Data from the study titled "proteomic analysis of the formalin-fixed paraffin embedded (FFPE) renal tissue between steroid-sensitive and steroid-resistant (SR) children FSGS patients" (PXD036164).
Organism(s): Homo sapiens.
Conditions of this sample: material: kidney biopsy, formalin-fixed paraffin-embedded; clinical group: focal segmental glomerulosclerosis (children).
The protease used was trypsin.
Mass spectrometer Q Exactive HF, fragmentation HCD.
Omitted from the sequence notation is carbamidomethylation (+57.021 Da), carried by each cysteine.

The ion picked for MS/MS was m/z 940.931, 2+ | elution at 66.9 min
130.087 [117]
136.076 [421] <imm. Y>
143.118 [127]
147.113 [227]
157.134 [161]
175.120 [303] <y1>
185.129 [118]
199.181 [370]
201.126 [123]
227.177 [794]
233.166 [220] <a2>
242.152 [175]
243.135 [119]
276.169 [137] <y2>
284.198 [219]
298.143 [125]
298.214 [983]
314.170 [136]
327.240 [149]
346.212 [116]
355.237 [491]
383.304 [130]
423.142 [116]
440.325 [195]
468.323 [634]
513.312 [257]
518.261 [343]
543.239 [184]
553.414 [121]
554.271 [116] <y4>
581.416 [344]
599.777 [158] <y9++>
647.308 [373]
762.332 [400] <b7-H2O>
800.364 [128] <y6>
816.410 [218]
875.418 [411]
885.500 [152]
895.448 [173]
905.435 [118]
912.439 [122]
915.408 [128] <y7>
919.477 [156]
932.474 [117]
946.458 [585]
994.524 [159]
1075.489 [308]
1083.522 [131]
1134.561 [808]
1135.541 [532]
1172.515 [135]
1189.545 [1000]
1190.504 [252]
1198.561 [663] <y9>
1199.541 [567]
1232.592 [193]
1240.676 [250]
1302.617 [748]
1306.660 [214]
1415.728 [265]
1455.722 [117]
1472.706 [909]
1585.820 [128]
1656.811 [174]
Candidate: IFDSGYPWDM[+15.9949]VFMTR
P(correct): 85%
Alternatives: IFDSGYPWDMVFM[+15.9949]TR (prob. 5%)
The fragments leave the site open.
Mods: oxidation on M10; Share of listed intensity explained: 14%; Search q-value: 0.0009; From protein: Flavin-containing monooxygenase 1 (FMO1, Q01740); Residues: 224-238; Precursor neutral mass: 1879.847 Da; Order taken from the database: I1-Y6, P7-W8, M10-V11, F12-M13